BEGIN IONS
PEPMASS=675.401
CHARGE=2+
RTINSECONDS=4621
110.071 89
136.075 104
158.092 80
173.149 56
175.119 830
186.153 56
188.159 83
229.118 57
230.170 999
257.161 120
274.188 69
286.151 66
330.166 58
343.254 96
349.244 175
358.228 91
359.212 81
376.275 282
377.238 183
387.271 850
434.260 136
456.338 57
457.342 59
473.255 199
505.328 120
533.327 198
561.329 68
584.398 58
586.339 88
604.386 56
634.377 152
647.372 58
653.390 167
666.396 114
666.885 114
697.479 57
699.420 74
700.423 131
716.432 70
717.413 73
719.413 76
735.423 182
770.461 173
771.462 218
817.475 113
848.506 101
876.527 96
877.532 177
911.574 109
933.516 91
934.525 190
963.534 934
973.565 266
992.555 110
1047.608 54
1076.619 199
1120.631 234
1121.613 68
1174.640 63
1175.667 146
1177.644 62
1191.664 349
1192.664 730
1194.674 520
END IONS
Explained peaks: 175.119: y1, 274.188: y2, 387.271: y3, 716.432: y6, 817.475: y7, 973.565: y9, 377.238: b1, 434.260: b2, 533.327: b3, 634.377: b4, 735.423: b5, 848.506: b6, 963.534: b7, 1076.619: b8, 158.092: y1-NH3, 257.161: y2-NH3, 717.413: b5-H2O, 349.244: a1, 505.328: a3, 666.396: p-H2O++, 666.885: p-NH3++, 229.118: LD internal, 330.166: TLD internal, 230.170: cleaved tag
Peptide call: (tmt)-FGVTTLDIVR (secure)
Theoretical neutral mass: 1348.7917 Da
Bond coverage: 9 of 9
Neutral mass: 1348.787 Da

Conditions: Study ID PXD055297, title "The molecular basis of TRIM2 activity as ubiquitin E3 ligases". Organisms in this study: Homo sapiens and Mus musculus. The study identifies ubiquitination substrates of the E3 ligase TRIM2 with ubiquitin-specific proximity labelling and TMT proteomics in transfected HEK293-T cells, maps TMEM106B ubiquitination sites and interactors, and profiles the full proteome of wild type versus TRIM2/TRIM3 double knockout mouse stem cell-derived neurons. Digestion protease: trypsin. The fragments were produced by HCD.